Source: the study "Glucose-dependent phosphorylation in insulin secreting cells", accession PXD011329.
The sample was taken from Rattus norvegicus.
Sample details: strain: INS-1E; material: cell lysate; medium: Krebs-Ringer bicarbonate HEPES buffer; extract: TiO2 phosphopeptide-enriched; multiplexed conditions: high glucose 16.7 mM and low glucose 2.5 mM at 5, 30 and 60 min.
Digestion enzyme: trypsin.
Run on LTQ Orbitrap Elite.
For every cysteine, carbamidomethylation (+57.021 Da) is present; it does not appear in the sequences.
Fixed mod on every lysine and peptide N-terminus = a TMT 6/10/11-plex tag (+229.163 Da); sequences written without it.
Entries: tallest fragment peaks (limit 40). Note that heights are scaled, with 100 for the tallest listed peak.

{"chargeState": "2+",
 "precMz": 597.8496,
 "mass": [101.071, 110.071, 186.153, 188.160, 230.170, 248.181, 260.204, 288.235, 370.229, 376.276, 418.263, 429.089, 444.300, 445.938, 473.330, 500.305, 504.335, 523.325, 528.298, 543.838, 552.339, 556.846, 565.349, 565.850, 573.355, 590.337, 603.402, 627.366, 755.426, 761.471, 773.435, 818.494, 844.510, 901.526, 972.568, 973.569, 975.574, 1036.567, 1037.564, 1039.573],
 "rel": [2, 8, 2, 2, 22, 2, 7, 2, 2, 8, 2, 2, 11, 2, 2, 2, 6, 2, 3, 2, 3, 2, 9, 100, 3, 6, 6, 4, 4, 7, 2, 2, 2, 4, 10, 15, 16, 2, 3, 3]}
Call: GM[Oxidation]GTVQK
Confidence in the match: 0.90
Alternative assignments: none close
Modified residues: oxidation on M2
Elemental formula: C45[13C]8H93N11[15N]2O15S
Share of listed intensity explained: 57%
Bond coverage: 4 of 6
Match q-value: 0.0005
Neutral mass: 1193.685 Da
Residues whose order the peaks leave open: G1-M2, G3-T4
Labelled peaks:
565.850 precursor-CH4SO++
230.170 whole tag
376.276 y1+
761.471 y5+
603.402 y3+
504.335 y2+
627.366 b5-CH4SO+
755.426 b6-CH4SO+
528.298 b4-CH4SO+
844.510 y6-CH4SO+
101.071 imm. Q
370.229 b2-CH4SO+